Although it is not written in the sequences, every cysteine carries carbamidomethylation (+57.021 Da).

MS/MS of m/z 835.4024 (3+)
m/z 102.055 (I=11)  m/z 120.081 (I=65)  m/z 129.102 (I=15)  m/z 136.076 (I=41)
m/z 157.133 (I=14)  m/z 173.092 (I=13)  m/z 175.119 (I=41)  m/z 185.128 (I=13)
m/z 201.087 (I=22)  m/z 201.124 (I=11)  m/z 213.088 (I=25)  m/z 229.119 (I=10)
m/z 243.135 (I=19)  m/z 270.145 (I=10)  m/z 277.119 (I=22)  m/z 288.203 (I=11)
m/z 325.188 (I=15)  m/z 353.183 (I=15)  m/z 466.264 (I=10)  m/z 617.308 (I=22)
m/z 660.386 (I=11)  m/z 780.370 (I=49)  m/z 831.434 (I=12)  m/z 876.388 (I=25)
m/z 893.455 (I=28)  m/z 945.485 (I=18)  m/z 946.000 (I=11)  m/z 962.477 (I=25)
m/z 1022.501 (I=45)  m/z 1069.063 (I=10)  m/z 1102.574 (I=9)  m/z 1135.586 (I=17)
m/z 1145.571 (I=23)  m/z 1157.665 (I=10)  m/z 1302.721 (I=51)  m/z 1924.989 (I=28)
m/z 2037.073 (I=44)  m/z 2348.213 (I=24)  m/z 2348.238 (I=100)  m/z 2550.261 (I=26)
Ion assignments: y1 at 175.119; y2 at 288.203; b3²⁺ at 173.092; b8 at 876.388; immonium E at 102.055; immonium Y at 136.076
Rank 1: KDTDESTVTVSVLEIYCEM[+15.9949]IR
Est. probability: 60%
Precursor neutral mass: 2503.185 Da

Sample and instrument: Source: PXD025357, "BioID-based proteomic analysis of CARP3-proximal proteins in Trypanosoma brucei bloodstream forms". The material is from Trypanosoma brucei. Digestion: trypsin. The instrument was Q Exactive. Fragment peaks have been charge-reduced to 1+ wherever their charge could be determined.